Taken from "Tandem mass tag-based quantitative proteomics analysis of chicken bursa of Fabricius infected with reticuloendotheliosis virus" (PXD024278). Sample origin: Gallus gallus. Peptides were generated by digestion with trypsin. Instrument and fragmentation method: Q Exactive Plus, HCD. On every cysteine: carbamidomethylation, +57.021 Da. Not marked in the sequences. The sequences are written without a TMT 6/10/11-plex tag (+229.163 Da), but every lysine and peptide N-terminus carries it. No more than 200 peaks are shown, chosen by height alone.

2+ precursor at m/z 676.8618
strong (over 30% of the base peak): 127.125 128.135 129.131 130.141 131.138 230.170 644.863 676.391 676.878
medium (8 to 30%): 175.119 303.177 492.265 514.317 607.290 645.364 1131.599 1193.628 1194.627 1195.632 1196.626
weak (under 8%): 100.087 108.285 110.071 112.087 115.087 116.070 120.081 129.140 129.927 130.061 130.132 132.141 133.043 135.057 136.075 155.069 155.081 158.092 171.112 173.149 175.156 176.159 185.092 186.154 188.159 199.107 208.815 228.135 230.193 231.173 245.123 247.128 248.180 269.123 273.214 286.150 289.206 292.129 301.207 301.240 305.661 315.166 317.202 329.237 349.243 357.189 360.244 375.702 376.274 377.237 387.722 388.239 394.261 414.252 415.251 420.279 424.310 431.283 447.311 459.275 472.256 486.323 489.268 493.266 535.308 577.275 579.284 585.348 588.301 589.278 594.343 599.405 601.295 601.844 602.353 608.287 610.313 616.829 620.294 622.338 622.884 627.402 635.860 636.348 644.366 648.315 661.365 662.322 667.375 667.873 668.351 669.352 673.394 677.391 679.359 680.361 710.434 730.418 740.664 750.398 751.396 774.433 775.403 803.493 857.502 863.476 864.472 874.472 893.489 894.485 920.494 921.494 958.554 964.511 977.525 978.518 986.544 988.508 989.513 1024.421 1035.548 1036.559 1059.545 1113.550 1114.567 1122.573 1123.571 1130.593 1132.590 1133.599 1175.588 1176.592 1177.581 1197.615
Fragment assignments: 175.119 is y1, 303.177 is y2, 579.284 is y4, 301.207 is b1, 415.251 is b2, 514.317 is b3, 627.402 is b4, 774.433 is b5, 921.494 is b6, 158.092 is y1-NH3, 286.150 is y2-NH3, 662.322 is y5-CH4SO, 775.403 is y6-CH4SO, 874.472 is y7-CH4SO, 710.434 is b5-CH4SO, 857.502 is b6-CH4SO, 986.544 is b7-CH4SO, 273.214 is a1, 486.323 is a3, 599.405 is a4, 644.863 is precursor-CH4SO 2+, 668.351 is precursor-NH3 2+, 112.087 is imm R-NH3, 120.081 is imm F, 230.170 is cleaved tag, 127.125 is reporter, 128.135 is reporter, 129.131 is reporter, 129.140 is reporter, 130.132 is reporter, 130.141 is reporter, 131.138 is reporter, 132.141 is reporter 13C, 231.173 is cleaved tag 13C, 645.364 is precursor-CH4SO 2+ 13C
Suggested sequence: ANVIM[Oxidation]FEQR, 0.99
PTMs: oxidation on M5; Chemical formula: C56[13C]4H98N15[15N]O17S; Calculated mass: 1351.7121 Da; Mass error: -2.3 ppm; Source protein: UDP-N-acetylglucosamine pyrophosphorylase 1 like 1 (UAP1L1, A0A8V1AFW1); Precursor neutral mass: 1351.709 Da